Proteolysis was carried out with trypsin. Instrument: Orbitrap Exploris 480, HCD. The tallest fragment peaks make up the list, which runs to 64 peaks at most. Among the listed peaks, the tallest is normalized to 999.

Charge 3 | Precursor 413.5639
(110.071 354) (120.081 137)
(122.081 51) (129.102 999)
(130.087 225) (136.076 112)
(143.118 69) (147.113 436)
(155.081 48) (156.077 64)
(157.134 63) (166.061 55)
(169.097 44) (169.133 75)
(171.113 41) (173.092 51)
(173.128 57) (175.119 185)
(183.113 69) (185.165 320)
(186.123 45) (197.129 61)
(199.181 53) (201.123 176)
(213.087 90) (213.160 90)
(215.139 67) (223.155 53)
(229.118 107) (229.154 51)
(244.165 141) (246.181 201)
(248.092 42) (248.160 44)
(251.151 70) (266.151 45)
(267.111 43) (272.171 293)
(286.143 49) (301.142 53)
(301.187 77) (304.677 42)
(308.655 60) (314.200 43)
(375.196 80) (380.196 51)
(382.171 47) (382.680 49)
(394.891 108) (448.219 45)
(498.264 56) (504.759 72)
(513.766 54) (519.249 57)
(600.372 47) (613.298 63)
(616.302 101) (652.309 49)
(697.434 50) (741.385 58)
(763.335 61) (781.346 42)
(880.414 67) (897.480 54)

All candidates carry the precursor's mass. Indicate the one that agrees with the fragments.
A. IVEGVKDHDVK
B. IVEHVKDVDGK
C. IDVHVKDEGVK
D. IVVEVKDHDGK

A fits best.

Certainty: very high
Assigned peaks: immonium H = 110.071; y1-H2O = 129.102; y1-NH3 = 130.087; y1 = 147.113; a2 = 185.165; b2 = 213.160; y2-NH3 = 229.154; y2 = 246.181; internal VEG = 286.143; y4 = 498.264; y9-H2O^2 = 504.759; y9^2 = 513.766; y5 = 613.298; y6 = 741.385; y8 = 897.480